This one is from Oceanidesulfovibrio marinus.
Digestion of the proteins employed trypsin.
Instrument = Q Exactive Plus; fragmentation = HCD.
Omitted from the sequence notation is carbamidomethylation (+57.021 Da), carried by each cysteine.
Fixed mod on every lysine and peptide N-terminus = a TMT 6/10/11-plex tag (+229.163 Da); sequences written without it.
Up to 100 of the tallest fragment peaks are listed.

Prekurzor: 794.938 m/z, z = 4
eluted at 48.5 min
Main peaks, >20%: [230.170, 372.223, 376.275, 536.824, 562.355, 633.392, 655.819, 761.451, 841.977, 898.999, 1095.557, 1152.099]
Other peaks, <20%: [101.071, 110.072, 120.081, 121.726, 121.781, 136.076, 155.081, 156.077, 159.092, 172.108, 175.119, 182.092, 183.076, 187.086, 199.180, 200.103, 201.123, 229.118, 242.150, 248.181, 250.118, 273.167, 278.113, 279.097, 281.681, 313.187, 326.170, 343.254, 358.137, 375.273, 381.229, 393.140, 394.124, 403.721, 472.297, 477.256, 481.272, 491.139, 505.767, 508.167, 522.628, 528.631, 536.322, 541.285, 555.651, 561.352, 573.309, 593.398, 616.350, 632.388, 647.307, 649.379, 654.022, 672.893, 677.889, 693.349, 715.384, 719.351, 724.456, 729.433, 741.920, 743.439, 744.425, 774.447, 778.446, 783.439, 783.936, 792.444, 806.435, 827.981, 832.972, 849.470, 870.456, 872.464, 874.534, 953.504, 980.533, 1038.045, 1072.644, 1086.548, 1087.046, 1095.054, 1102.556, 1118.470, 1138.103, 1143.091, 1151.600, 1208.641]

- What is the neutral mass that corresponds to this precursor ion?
  Taking the proton mass 1.00728 off the m/z and then multiplying by 4 gives 3175.723 Da.

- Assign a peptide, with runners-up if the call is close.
  LENEKPQGQTVNYDDLIQAWK
Estimated probability: 99%
Alternative assignments: none in contention

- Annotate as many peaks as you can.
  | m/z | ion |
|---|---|
| 562.36 | y2 |
| 1095.56 | b15(2+) |
| 376.28 | y1 |
| 633.39 | y3 |
| 761.45 | y4 |
| 536.82 | b5(2+) |
| 841.98 | b11(2+) |
| 1152.10 | b16(2+) |
| 899.00 | b12(2+) |
| 230.17 | whole tag |
| 159.09 | imm(W) |
| 741.92 | b9(2+) |
| 792.44 | b10(2+) |
| 744.43 | y4-17 |
| 136.08 | imm(Y) |
| 242.15 | internal IQ |
| 649.38 | b7(2+) |
| 508.17 | internal NYDD |
| 1038.05 | b14(2+) |
| 101.07 | imm(Q) |
| 394.12 | internal YDD |
| 200.10 | internal QA |
| 874.53 | y5 |
| 273.17 | y2-17(2+) |
| 1208.64 | b17(2+) |
| 278.11 | internal NY |
| 281.68 | y2(2+) |
| 832.97 | b11-18(2+) |
| 980.53 | b13(2+) |
| 743.44 | y4-18 |
| 1087.05 | b15-17(2+) |
| 201.12 | internal TV |
| 250.12 | internal NY-28 |
| 783.94 | b10-17(2+) |
| 343.25 | b1 |
| 783.44 | b10-18(2+) |
| 172.11 | internal QA-28 |
| 1072.64 | b5 |
| 677.89 | b8(2+) |
| 472.30 | b2 |
| 381.23 | y4(2+) |
| 229.12 | internal DL |
| 715.38 | b4 |
| 313.19 | internal IQA |
| 1143.09 | b16-18(2+) |
| 279.10 | internal YD |
| 1086.55 | b15-18(2+) |
| 393.14 | internal NYD |

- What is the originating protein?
  Carbohydrate ABC transporter substrate-binding protein (DQK91_16830, A0A6P1ZCR0), residues 555 to 575 (other genes whose proteins hold it: 1).

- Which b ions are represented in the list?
  b1, b2, b4, b5, b7, b8, b9, b10, b11, b12, b13, b14, b15, b16 and b17.